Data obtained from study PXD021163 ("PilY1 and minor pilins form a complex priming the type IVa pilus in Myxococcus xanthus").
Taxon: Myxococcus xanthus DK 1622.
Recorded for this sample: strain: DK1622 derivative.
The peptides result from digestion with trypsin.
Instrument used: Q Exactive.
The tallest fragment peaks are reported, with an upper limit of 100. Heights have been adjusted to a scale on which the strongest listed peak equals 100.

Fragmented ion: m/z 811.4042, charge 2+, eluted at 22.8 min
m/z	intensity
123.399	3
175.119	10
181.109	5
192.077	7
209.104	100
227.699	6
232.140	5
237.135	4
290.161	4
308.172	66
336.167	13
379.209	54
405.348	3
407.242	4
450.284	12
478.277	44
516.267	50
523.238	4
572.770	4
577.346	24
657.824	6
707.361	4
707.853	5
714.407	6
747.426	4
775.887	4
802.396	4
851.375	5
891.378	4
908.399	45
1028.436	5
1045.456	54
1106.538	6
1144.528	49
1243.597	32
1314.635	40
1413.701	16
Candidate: AHVAVVHGYGDHFGR
Conf.: 0.99
Error: +1.8 ppm; Explained intensity: 94%; Cleavages seen: 12 of 14; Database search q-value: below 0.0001; From protein: Lysophospholipase AgmH (agmH, Q1D3G9); Order taken from the database: Y9-D11
Fragment annotation:
209.104,b2
308.172,b3
1045.456,y9
379.209,b4
516.267,y4
1144.528,y10
908.399,y8
478.277,b5
1314.635,y12
1243.597,b12
577.346,b6
1413.701,y13
450.284,a5
175.119,y1
657.824,y12^2
714.407,b7
1106.538,b11
232.140,y2
851.375,y7
1028.436,y9-NH3
181.109,a2
407.242,internal-HVAV
237.135,internal-HV
707.361,y13^2
523.238,y9^2
290.161,b3-H2O
802.396,precursor-H2O^2
775.887,y14^2
891.378,y8-NH3
572.770,y10^2